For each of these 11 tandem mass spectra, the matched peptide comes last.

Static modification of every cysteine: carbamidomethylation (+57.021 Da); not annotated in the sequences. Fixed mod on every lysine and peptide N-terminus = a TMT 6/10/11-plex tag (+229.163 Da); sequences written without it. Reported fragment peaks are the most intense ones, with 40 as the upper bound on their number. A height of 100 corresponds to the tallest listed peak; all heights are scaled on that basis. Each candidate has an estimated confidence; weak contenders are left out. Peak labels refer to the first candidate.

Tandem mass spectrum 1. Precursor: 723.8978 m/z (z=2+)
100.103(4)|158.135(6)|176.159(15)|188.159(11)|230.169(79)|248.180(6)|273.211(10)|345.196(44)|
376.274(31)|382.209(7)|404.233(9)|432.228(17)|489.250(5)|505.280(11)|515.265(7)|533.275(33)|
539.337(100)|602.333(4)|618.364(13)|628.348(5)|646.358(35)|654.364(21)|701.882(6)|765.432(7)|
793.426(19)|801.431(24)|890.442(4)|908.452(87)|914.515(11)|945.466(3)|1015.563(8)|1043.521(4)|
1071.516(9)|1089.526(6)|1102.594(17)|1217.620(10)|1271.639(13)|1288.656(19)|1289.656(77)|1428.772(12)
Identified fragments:
230.169	intact tag
345.196	b1
376.274	y1
404.233	a2
432.228	b2
505.280	a3
515.265	b3-H2O
533.275	b3
539.337	y2
618.364	a4
628.348	b4-H2O
646.358	b4
654.364	y3
765.432	a5
793.426	b5
801.431	y4
890.442	b6-H2O
908.452	b6
914.515	y5
1015.563	y6
1043.521	a7
1071.516	b7
1102.594	y7
Suggested sequence: DSTLFDYK
Confidence: 99%
Close rivals: none in contention
Modified residues: only the fixed ones
Matched intensity: 73%

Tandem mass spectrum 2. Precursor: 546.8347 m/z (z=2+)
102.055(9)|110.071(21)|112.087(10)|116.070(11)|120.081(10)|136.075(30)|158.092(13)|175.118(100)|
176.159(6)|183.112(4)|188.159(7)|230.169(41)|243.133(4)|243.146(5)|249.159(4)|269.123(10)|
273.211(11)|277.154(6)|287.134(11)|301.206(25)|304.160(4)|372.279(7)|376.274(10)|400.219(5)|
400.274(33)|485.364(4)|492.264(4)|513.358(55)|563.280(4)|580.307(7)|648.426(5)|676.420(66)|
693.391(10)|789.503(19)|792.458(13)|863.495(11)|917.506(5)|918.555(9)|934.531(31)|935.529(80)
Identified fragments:
102.055	E immonium
112.087	R-NH3 immonium
136.075	Y immonium
158.092	y1-NH3
175.118	y1
230.169	intact tag
243.133	IE internal
249.159	IY-CO internal
273.211	a1
277.154	IY internal
287.134	y2-NH3
301.206	b1
304.160	y2
372.279	a2
400.219	y3-NH3
400.274	b2
485.364	a3
513.358	b3
563.280	y4-NH3
580.307	y4
648.426	a4
676.420	b4
693.391	y5
789.503	b5
792.458	y6
918.555	b6
Suggested sequence: AVIYIER
Confidence: 99%
Close rivals: none in contention
Modified residues: only the fixed ones
Matched intensity: 70%

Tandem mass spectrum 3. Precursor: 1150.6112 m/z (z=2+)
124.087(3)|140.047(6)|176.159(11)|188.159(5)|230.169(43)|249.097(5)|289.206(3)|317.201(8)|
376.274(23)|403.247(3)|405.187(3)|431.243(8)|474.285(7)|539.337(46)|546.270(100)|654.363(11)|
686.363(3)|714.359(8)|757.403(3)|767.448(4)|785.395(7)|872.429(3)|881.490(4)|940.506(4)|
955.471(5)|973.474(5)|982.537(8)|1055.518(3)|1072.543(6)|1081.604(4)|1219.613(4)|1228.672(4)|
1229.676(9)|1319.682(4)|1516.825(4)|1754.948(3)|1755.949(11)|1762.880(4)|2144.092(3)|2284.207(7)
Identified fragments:
230.169	intact tag
289.206	a1
317.201	b1
376.274	y1
403.247	a2
431.243	b2
539.337	y2
546.270	b3
654.363	y3
686.363	a5
714.359	b5
757.403	a6
767.448	y4
785.395	b6
872.429	b7
881.490	y5
955.471	b8-H2O
973.474	b8
982.537	y6
1055.518	b9-NH3
1072.543	b9
1081.604	y7
1219.613	b10
1228.672	y8
1754.948	y14
Suggested sequence: SNDPAASTVFVTNLDYK
Confidence: 99%
Close rivals: none in contention
Modified residues: only the fixed ones
Matched intensity: 79%

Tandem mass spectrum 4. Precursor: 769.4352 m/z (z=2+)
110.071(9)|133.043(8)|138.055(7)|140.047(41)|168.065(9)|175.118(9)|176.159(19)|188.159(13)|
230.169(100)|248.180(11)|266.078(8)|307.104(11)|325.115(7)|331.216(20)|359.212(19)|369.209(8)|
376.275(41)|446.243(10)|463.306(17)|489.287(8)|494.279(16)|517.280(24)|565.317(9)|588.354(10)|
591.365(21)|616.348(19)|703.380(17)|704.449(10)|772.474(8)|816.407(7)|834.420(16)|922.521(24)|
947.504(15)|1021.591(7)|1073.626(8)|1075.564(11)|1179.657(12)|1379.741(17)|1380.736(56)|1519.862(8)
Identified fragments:
230.169	intact tag
331.216	a1
359.212	b1
376.275	y1
446.243	b2
463.306	y2
489.287	a3
517.280	b3
588.354	a4
591.365	y3
616.348	b4
703.380	b5
704.449	y4
816.407	b6-H2O
834.420	b6
922.521	y6
947.504	b7
1021.591	y7
1075.564	b8
1179.657	y9
Suggested sequence: ESAVSMIQSK
Confidence: 99%
Close rivals: none in contention
Modified residues: only the fixed ones
Matched intensity: 59%

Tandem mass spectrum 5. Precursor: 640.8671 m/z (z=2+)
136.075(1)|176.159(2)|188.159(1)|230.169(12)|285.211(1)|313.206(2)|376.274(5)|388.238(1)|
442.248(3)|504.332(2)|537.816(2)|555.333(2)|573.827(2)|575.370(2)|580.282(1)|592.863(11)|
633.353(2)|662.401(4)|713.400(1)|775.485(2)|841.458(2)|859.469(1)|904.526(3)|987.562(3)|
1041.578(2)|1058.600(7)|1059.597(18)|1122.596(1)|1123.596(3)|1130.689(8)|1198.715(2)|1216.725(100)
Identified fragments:
230.169	intact tag
376.274	y1
442.248	b2-CH4SO
504.332	y2
555.333	b3-CH4SO
575.370	y3
662.401	y4
713.400	b5-CH4SO
775.485	y5
841.458	b6-CH4SO
904.526	y6
Suggested sequence: M[Oxidation]ELSAQK
Confidence: 90%
Close rivals: none in contention
Modified residues: oxidation on M1
Matched intensity: 18%

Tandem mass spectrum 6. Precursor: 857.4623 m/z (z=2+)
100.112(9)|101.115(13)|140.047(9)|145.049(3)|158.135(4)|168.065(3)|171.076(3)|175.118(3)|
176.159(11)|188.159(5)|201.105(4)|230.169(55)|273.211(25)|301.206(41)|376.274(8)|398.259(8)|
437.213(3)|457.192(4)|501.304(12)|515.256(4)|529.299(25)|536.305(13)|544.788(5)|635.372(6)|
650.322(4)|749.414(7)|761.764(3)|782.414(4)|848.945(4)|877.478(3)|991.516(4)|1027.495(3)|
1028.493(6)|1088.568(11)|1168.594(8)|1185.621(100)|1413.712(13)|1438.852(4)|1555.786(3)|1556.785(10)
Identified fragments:
230.169	intact tag
273.211	a1
301.206	b1
376.274	y1
398.259	b2
437.213	PPNQ internal
501.304	a3
529.299	b3
536.305	y2
544.788	y7++
635.372	y3
650.322	y9-NH3++
749.414	y4
848.945	p-NH3++
877.478	y5
991.516	y6
1088.568	y7
1168.594	y8-NH3
1185.621	y8
1413.712	y10
Suggested sequence: APMPPNQNVCK
Confidence: 99%
Close rivals: none in contention
Modified residues: only the fixed ones
Matched intensity: 77%

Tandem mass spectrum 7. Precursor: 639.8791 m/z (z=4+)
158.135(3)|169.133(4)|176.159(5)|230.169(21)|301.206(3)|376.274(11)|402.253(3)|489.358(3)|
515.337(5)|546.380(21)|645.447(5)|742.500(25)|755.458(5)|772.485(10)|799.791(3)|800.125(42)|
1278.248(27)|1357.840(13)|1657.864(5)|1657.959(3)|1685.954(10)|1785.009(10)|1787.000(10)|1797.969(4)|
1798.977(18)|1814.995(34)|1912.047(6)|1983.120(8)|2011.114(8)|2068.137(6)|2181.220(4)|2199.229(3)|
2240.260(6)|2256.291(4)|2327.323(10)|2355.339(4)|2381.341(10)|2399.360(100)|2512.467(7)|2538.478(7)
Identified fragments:
230.169	intact tag
301.206	b1
376.274	y1
402.253	b2
489.358	y2
515.337	b3
546.380	y3
645.447	y4
742.500	y5
755.458	b5-NH3
772.485	b5
1357.840	y8
1657.959	a11
1685.954	b11
1785.009	y12
1787.000	a12
1797.969	b12-NH3
1814.995	b12
1912.047	b13
1983.120	a14
2011.114	b14
2068.137	b15
2181.220	b16
2256.291	y16
Suggested sequence: ATITRPNTDKEEPVGLK
Confidence: 99%
Close rivals: none in contention
Modified residues: only the fixed ones
Matched intensity: 48%

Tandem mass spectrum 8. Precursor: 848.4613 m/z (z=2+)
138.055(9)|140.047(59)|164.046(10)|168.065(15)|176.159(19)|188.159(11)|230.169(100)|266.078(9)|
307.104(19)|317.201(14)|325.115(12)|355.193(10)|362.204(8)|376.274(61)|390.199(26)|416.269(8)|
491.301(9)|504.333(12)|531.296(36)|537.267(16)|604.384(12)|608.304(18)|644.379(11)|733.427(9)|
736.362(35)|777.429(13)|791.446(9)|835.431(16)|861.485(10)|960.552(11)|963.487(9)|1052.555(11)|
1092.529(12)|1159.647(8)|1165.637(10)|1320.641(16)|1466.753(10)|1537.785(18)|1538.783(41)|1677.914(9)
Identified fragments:
230.169	intact tag
362.204	a1
376.274	y1
390.199	b1
491.301	y2
537.267	b2
604.384	y3
608.304	b3
733.427	y4
736.362	b4
835.431	b5
861.485	y5
960.552	y6
963.487	b6
1092.529	b7
1159.647	y8
1320.641	b9
Suggested sequence: CFAQVQELDK
Confidence: 99%
Close rivals: none in contention
Modified residues: only the fixed ones
Matched intensity: 50%

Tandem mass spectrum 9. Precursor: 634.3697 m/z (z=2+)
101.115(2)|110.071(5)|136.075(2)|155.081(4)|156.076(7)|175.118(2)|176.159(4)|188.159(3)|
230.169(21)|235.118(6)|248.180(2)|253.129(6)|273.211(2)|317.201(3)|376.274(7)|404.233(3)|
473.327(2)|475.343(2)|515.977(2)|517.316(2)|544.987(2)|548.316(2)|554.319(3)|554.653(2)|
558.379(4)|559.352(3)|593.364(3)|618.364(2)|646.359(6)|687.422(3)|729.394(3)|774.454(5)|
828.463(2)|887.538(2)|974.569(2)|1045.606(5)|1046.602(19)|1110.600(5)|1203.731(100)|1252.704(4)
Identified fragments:
230.169	intact tag
317.201	b1
376.274	y1
404.233	b2
475.343	y2
517.316	b3
558.379	y3-CH4SO
618.364	a4
646.359	b4
687.422	y4-CH4SO
729.394	b5-CH4SO
828.463	b6-CH4SO
887.538	y6-CH4SO
Suggested sequence: SSLEM[Oxidation]VK
Confidence: 90%
Close rivals: none in contention
Modified residues: oxidation on M5
Matched intensity: 23%

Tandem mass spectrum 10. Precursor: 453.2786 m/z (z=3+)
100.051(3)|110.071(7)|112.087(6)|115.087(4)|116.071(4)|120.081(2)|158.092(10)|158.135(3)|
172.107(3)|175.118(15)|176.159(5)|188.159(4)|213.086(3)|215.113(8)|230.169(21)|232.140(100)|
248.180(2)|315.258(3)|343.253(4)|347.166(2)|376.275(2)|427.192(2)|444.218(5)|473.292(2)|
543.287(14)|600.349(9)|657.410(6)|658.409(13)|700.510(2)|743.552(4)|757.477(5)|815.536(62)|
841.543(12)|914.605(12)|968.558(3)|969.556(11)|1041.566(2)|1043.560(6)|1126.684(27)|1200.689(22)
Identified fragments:
112.087	R-NH3 immonium
158.092	y1-NH3
175.118	y1
213.086	PD internal
215.113	y2-NH3
230.169	intact tag
232.140	y2
315.258	a1
343.253	b1
347.166	y3
427.192	y4-NH3
444.218	y4
473.292	KD internal
543.287	y5
700.510	b2
815.536	b3
914.605	b4
1126.684	b6
Suggested sequence: LKDVPDGR
Confidence: 99%
Close rivals: none in contention
Modified residues: only the fixed ones
Matched intensity: 69%

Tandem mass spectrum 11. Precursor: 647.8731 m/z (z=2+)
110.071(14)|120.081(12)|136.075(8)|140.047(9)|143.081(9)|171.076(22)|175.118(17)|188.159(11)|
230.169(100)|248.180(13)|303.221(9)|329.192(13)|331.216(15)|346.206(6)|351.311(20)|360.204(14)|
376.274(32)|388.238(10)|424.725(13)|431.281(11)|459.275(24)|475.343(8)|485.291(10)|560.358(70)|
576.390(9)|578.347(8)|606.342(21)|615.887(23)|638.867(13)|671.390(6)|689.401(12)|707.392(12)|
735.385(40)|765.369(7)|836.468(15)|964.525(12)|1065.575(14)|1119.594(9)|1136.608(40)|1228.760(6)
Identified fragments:
120.081	F immonium
230.169	intact tag
303.221	a1
331.216	b1
376.274	y1
388.238	b2
431.281	a3
459.275	b3
560.358	y3
578.347	a4
606.342	b4
638.867	p-H2O++
671.390	y4-H2O
689.401	y4
707.392	a5
735.385	b5
836.468	y5
964.525	y7
Suggested sequence: TGAFEPSK
Confidence: 99%
Close rivals: none in contention
Modified residues: only the fixed ones
Matched intensity: 59%

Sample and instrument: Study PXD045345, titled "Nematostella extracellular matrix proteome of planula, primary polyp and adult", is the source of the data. This one is from Nematostella vectensis. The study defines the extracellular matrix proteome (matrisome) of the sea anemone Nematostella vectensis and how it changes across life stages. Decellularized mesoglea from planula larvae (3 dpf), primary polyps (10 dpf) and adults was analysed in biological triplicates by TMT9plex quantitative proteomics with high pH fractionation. The peptides come from proteins digested with trypsin. The peptides were measured on Q Exactive.